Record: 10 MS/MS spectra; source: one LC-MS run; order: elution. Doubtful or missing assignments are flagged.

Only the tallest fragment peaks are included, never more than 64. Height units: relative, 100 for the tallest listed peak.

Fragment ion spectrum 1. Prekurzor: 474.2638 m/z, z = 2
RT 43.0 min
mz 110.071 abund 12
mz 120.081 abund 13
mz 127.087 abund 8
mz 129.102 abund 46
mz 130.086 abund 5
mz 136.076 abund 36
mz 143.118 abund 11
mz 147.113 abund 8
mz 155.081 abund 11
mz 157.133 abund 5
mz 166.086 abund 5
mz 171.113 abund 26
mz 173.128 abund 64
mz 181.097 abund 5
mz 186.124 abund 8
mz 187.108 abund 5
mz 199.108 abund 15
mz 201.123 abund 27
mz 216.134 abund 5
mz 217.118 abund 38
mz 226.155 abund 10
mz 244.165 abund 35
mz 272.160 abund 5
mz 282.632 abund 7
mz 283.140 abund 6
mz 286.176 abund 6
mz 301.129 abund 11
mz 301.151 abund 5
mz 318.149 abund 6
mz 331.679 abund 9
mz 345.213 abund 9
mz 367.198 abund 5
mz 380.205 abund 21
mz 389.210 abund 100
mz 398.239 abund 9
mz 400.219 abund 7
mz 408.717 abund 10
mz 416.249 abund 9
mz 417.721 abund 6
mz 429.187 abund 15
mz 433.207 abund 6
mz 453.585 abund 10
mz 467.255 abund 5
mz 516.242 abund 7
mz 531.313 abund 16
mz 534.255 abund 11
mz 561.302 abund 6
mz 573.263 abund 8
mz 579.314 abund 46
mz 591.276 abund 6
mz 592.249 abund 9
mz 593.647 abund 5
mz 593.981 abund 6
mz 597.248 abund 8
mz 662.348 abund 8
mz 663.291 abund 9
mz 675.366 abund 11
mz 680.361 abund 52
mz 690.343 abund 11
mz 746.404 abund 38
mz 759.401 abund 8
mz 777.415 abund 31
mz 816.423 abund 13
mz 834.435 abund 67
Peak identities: {"147.113": "y1 +K", "244.165": "y2 +P", "345.213": "y3 +T", "416.249": "y4 +A", "579.314": "y5 +Y", "680.361": "y6 +T", "777.415": "y7 +P", "389.210": "y7²⁺", "834.435": "y8 +G", "417.721": "y8²⁺", "171.113": "b2 +LG", "129.102": "y1-H2O", "130.086": "y1-NH3", "226.155": "y2-H2O", "398.239": "y4-H2O", "561.302": "y5-H2O", "662.348": "y6-H2O", "331.679": "y6-H2O²⁺", "759.401": "y7-H2O", "380.205": "y7-H2O²⁺", "816.423": "y8-H2O", "408.717": "y8-H2O²⁺", "143.118": "a2", "127.087": "int(GP-CO)", "155.081": "int(GP)", "181.097": "int(PT-H2O)", "199.108": "int(PT)", "433.207": "int(PTYA)", "534.255": "int(PTYAT)", "136.076": "imm(Y)"}
Likeliest peptide: LGPTYATPK
P(correct): 99%
Elemental formula: C44H70N10O13
Theoretical neutral mass: 946.5124 Da
Organism: Homo sapiens
Observed mass: 946.513 Da

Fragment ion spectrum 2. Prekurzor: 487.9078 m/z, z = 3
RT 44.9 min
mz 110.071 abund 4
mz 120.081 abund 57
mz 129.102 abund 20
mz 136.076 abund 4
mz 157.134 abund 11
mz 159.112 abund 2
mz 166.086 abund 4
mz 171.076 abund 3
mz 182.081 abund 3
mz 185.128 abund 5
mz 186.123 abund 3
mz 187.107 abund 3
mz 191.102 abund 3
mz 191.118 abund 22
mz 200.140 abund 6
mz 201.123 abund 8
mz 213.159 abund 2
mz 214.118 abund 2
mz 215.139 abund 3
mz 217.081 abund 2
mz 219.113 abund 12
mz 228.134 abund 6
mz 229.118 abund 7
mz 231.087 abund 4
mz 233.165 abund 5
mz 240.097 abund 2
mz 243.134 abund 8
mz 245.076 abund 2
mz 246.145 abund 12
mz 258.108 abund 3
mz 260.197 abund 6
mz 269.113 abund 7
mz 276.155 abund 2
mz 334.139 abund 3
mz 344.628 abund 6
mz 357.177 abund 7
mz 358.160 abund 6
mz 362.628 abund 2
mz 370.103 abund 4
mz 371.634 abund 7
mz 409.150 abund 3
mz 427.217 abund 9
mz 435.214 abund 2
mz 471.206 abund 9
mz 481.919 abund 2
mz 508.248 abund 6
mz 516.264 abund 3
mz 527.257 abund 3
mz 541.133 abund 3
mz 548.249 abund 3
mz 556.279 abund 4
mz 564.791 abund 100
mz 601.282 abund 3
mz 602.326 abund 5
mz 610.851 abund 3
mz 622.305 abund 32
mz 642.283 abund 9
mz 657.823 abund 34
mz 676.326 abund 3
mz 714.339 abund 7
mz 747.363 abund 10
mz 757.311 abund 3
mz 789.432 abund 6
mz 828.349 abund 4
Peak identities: {"602.326": "y5", "516.264": "y9²⁺", "564.791": "y10²⁺ +P", "622.305": "y11²⁺ +D", "657.823": "y12²⁺ +A", "219.113": "b2 +FA", "334.139": "b3 +D", "243.134": "y2-NH3", "556.279": "y10-NH3²⁺", "191.118": "a2", "527.257": "int(PSRAD)", "642.283": "int(PSRADD)", "120.081": "imm(F)"}
Likeliest peptide: FADPSRADDARQL
P(correct): 90%
Elemental formula: C61H96N20O22
Theoretical neutral mass: 1460.7008 Da
Organism: Homo sapiens
Observed mass: 1460.702 Da

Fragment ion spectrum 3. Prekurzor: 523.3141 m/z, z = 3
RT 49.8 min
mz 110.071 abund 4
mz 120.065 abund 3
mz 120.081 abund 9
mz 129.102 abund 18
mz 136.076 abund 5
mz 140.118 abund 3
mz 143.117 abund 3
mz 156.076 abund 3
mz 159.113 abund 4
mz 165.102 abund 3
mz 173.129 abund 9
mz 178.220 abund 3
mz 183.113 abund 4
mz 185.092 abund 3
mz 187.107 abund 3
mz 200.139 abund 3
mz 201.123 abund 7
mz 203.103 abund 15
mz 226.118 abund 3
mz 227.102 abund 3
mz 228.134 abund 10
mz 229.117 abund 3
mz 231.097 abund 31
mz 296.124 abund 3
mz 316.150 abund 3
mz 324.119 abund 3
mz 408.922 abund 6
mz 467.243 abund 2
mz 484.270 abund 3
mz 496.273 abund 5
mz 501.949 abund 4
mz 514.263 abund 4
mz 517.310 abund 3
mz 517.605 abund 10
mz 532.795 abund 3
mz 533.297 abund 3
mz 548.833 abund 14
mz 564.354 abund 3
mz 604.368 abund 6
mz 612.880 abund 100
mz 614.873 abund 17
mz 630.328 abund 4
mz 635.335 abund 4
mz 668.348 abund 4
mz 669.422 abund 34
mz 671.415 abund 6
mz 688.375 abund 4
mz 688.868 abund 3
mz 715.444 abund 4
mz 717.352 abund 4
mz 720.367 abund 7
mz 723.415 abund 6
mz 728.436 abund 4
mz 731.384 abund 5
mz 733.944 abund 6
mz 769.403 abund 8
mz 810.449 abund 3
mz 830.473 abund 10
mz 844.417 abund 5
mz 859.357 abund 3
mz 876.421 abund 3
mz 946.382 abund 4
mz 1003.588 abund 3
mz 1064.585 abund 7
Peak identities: {"564.354": "y10²⁺", "612.880": "y11²⁺ +P", "408.922": "y11³⁺", "669.422": "y12²⁺ +I", "733.944": "y13²⁺ +E", "231.097": "b2 +TE", "129.102": "y1-H2O", "200.139": "y2-H2O", "201.123": "y2-NH3", "604.368": "y11-NH3²⁺", "203.103": "a2", "517.310": "p-H2O³⁺", "228.134": "int(NI)"}
Likeliest peptide: TEIPASNIRRVIAK
P(correct): 90%
Elemental formula: C68H122N22O20
Theoretical neutral mass: 1566.9206 Da
Organism: Homo sapiens
Observed mass: 1566.920 Da

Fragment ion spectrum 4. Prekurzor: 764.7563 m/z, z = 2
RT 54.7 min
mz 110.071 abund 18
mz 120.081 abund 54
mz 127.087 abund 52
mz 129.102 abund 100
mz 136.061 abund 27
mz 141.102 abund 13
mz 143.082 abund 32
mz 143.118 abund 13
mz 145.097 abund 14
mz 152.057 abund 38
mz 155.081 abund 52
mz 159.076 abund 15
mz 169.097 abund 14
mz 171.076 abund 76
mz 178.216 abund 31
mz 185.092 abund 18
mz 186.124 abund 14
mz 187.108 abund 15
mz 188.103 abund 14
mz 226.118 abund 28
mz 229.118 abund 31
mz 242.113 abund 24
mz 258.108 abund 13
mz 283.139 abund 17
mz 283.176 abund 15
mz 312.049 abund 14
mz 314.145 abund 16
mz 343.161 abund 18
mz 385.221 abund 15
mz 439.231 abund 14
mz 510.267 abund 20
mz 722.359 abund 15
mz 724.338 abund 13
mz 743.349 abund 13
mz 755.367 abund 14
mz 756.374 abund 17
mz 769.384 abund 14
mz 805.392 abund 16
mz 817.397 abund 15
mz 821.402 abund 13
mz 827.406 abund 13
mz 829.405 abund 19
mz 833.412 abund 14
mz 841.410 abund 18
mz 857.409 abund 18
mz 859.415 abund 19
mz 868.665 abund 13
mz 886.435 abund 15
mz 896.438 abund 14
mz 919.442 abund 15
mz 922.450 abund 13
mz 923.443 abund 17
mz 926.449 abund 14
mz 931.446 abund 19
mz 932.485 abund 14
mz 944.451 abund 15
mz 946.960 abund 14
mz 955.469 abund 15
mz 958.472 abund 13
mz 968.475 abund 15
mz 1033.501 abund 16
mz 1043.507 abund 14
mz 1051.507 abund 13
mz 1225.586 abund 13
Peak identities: none made
Likeliest peptide: no confident match
Observed mass: 1527.498 Da

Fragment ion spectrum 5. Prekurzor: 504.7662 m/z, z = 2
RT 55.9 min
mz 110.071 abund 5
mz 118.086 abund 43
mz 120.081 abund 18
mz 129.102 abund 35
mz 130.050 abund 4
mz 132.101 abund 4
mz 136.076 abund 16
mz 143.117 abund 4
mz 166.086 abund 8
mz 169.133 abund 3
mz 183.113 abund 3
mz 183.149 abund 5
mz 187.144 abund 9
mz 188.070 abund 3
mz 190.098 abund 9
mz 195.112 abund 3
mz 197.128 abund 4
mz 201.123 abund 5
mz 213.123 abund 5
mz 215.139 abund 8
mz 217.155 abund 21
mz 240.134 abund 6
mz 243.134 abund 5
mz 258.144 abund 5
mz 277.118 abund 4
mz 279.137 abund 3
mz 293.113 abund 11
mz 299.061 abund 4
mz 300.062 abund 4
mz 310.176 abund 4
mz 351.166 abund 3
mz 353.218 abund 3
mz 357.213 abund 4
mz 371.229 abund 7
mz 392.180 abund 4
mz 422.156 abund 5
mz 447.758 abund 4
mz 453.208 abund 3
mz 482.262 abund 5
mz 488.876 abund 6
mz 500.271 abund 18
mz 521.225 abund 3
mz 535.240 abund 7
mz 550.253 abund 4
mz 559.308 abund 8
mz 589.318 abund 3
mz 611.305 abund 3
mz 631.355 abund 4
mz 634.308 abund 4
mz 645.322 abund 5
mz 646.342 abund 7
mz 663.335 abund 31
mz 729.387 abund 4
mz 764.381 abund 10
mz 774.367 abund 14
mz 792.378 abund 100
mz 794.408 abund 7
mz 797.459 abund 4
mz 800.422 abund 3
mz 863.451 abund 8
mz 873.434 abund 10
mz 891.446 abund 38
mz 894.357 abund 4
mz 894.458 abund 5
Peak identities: {"118.086": "y1 +V", "217.155": "y2 +V", "258.144": "b2 +KE", "371.229": "b3 +I", "500.271": "b4 +E", "663.335": "b5 +Y", "792.378": "b6 +E", "891.446": "b7 +V", "240.134": "b2-H2O", "353.218": "b3-H2O", "482.262": "b4-H2O", "645.322": "b5-H2O", "774.367": "b6-H2O", "873.434": "b7-H2O", "764.381": "a6", "863.451": "a7", "215.139": "int(EI-CO)", "243.134": "int(EI)", "293.113": "int(EY)", "392.180": "int(YEV)", "422.156": "int(EYE)", "521.225": "int(EYEV)", "535.240": "int(EIEY)", "136.076": "imm(Y)"}
Likeliest peptide: KEIEYEVV
P(correct): 95%
Elemental formula: C46H73N9O16
Theoretical neutral mass: 1007.5175 Da
Observed mass: 1007.518 Da

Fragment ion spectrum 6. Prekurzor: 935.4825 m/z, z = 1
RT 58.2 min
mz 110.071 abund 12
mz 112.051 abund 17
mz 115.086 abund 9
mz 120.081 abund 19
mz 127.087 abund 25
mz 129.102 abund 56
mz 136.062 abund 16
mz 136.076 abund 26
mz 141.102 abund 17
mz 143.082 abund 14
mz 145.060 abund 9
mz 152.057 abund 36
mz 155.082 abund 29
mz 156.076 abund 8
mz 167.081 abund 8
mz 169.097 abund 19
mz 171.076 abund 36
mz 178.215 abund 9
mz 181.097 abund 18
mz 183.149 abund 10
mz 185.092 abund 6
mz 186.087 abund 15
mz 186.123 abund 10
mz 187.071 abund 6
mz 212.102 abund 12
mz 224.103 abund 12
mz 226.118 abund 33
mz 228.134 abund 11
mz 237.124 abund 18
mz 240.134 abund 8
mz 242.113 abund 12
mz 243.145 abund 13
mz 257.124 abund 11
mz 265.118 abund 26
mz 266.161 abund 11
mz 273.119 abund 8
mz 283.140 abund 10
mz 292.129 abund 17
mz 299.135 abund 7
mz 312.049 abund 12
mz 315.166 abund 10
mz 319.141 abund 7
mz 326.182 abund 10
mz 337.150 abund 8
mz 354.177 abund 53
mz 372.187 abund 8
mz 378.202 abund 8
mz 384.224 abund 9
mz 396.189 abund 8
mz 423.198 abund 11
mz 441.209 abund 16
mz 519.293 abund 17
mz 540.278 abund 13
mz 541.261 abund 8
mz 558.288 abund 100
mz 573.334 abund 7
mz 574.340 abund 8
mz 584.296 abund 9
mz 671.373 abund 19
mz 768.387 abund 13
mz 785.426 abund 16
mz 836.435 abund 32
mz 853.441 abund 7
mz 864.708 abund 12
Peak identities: {"558.288": "y6", "671.373": "y7 +L", "265.118": "b2 +TY", "378.202": "b3 +L", "315.166": "y3-H2O", "372.187": "y4-H2O", "540.278": "y6-H2O", "541.261": "y6-NH3", "237.124": "a2", "226.118": "int(PAG)", "257.124": "int(AGQ)", "273.119": "int(GQS)", "354.177": "int(PAGQ)", "441.209": "int(PAGQS)", "136.076": "imm(Y)"}
Likeliest peptide: TYLPAGQSV
P(correct): 75%
Observed mass: 934.475 Da

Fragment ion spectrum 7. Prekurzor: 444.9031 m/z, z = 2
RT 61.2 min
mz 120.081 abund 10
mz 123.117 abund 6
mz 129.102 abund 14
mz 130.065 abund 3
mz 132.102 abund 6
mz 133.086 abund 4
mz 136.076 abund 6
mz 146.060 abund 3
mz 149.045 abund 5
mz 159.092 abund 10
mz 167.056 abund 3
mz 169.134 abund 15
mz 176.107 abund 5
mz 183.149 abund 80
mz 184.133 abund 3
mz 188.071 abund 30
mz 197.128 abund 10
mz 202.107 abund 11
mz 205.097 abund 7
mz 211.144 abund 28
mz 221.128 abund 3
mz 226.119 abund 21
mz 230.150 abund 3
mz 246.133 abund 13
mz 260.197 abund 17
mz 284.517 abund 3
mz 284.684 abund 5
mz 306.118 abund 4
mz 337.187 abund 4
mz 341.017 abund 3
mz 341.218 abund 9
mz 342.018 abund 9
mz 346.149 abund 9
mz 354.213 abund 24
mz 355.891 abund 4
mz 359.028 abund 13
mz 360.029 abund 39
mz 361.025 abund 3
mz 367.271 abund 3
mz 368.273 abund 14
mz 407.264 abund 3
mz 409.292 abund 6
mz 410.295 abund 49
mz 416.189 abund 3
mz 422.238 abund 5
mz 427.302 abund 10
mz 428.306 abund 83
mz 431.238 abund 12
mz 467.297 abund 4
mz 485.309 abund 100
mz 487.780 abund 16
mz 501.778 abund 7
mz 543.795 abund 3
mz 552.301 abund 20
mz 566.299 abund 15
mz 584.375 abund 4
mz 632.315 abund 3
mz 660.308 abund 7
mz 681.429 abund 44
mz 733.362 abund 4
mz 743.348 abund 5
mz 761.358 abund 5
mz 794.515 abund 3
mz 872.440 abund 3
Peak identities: none made
Likeliest peptide: none found
Observed mass: 887.792 Da

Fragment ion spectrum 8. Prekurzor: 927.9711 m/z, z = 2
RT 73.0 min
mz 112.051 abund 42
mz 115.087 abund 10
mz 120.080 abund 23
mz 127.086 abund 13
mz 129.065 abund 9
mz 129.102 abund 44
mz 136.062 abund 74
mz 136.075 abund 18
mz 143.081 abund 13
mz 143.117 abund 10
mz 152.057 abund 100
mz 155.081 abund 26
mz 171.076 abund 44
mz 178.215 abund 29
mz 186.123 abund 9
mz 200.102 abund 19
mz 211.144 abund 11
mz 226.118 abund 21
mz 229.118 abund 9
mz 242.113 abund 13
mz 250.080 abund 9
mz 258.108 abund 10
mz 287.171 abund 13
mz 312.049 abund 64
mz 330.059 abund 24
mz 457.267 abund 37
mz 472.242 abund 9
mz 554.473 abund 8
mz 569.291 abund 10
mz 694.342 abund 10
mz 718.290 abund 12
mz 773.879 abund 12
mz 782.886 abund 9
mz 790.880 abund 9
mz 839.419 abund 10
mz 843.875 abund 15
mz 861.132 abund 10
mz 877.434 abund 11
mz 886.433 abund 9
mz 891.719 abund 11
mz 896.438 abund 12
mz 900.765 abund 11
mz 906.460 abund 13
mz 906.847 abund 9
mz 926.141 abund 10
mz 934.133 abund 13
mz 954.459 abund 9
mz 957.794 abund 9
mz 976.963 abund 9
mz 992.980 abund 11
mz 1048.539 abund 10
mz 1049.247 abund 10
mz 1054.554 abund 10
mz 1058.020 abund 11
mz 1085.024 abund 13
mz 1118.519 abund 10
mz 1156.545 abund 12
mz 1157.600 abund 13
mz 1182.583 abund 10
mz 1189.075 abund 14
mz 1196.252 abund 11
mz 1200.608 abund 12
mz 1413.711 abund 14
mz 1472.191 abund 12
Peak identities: none made
Likeliest peptide: unknown
Observed mass: 1853.928 Da

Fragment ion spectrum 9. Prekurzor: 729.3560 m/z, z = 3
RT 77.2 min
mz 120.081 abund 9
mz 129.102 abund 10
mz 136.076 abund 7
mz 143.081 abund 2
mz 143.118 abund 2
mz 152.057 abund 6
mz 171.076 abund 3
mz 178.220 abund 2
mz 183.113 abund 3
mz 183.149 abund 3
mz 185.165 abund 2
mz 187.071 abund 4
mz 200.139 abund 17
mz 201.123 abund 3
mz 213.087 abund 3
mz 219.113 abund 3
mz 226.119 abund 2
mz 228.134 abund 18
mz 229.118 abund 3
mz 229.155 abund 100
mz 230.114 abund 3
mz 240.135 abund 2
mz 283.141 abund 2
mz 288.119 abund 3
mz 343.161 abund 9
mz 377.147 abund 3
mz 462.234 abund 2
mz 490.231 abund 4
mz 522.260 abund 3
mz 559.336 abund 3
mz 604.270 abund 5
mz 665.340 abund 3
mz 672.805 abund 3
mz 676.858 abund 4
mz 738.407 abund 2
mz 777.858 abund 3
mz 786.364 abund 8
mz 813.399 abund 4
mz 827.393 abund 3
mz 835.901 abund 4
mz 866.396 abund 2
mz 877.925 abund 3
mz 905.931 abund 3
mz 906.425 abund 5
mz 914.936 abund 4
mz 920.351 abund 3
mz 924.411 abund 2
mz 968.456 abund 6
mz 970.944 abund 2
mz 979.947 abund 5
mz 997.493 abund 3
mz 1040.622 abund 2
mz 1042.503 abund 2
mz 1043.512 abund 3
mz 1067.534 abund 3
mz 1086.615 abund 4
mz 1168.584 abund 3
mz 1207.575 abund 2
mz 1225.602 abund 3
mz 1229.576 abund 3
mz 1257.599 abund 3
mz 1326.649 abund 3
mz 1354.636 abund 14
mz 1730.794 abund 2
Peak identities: {"229.155": "y2 +PL", "228.134": "b2 +NL", "343.161": "b3 +D", "490.231": "b4 +F", "604.270": "b5 +N", "786.364": "b14²⁺", "835.901": "b15²⁺ +V", "914.936": "b17²⁺ +TG", "997.493": "y10-H2O", "777.858": "b14-NH3²⁺", "905.931": "b17-H2O²⁺", "906.425": "b17-NH3²⁺", "970.944": "b18-NH3²⁺", "200.139": "a2", "462.234": "a4", "183.113": "int(VT-H2O)", "187.071": "int(GE)", "201.123": "int(VT)", "229.118": "int(LD)", "288.119": "int(TGE)", "377.147": "int(DFN)", "120.081": "imm(F)"}
Likeliest peptide: NLDFNPPHVHGIDDVTGEPL
P(correct): 90%
Elemental formula: C97H144N26O32
Theoretical neutral mass: 2185.0440 Da
Organism: Homo sapiens
Observed mass: 2185.046 Da

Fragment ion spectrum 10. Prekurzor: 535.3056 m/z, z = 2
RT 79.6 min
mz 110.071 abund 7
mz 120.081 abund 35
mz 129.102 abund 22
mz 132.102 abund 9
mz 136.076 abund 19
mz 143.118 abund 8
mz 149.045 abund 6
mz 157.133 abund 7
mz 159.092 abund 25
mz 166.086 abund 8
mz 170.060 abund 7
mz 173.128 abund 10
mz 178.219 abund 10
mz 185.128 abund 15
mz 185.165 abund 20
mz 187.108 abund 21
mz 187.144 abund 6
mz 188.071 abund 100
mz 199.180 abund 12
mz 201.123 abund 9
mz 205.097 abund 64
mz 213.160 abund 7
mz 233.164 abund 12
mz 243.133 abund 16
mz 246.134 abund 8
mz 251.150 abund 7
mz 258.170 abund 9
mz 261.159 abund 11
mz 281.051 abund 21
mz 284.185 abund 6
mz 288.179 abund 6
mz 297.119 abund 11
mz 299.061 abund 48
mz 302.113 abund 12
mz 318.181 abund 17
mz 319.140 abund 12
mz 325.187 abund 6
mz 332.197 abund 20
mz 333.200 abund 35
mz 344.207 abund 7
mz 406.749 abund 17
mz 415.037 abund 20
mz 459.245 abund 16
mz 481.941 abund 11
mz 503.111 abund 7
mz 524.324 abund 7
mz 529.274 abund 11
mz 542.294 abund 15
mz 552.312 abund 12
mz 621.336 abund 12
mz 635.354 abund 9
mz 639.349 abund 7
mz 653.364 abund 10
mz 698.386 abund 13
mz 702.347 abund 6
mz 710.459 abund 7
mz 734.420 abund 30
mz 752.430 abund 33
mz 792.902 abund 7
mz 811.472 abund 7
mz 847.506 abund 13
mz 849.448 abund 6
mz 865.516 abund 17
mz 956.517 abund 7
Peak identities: {"205.097": "y1 +W", "318.181": "y2 +L", "956.517": "y8", "201.123": "b2 +LS", "552.312": "b5 +TLH", "653.364": "b6 +T", "752.430": "b7 +V", "865.516": "b8 +L", "635.354": "b6-H2O", "734.420": "b7-H2O", "847.506": "b8-H2O", "173.128": "a2", "110.071": "imm(H)", "159.092": "imm(W)"}
Likeliest peptide: LSTLHTVLW
P(correct): 95%
Elemental formula: C51H80N12O13
Theoretical neutral mass: 1068.5968 Da
Organism: Homo sapiens
Observed mass: 1068.597 Da

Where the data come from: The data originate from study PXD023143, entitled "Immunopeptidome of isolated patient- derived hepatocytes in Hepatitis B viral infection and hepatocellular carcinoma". Species: Homo sapiens. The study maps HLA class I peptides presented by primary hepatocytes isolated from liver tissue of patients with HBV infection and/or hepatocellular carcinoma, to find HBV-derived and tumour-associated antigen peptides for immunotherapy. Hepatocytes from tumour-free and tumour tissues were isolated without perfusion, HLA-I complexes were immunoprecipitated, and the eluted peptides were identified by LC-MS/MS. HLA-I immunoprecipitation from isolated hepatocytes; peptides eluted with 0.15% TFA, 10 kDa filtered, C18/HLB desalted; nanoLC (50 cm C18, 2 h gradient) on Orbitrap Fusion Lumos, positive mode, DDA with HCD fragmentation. Conditions of this sample: extract: HLA-I bound peptides (immunoprecipitation). These are peptides measured without any protease digest. MS instrument: Orbitrap Fusion Lumos | fragmentation: HCD.